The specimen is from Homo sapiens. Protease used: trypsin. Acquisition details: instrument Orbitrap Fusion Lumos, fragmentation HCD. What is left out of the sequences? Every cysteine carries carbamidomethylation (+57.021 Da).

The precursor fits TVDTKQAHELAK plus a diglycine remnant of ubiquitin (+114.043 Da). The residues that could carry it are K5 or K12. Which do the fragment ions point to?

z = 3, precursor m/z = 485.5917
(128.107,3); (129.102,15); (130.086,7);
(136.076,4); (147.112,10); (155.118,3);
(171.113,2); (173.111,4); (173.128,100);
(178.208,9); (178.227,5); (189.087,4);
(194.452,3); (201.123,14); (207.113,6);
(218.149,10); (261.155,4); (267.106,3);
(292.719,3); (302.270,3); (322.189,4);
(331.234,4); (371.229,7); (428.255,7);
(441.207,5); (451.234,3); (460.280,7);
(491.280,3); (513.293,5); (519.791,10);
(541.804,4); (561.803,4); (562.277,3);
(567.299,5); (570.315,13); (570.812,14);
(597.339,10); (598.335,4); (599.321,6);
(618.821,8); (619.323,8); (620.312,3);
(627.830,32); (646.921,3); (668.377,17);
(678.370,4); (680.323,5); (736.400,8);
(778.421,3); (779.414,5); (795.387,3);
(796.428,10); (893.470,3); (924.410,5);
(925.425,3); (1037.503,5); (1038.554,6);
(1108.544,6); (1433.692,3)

The site is K5, that is, TVDTK(+114.04)QAHELAK. The signal assigned to y1+ at 147.112, y6+ at 668.377 and y7+ at 796.428 is compatible with K5 and not with K12.

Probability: 0.99
Assigned peaks: {"147.11": "y1+", "218.15": "y2+", "331.23": "y3+", "460.28": "y4+", "597.34": "y5+", "668.38": "y6+", "796.43": "y7+", "1038.55": "y8+", "519.79": "y8++", "570.32": "y9++", "627.83": "y10++", "201.12": "b2+", "619.32": "b10++", "129.10": "y1-H2O+", "130.09": "y1-NH3+", "778.42": "y7-H2O+", "779.41": "y7-NH3+", "561.80": "y9-NH3++", "618.82": "y10-H2O++", "173.13": "a2+", "451.23": "int. AHEL", "570.81": "y9++ 13C"}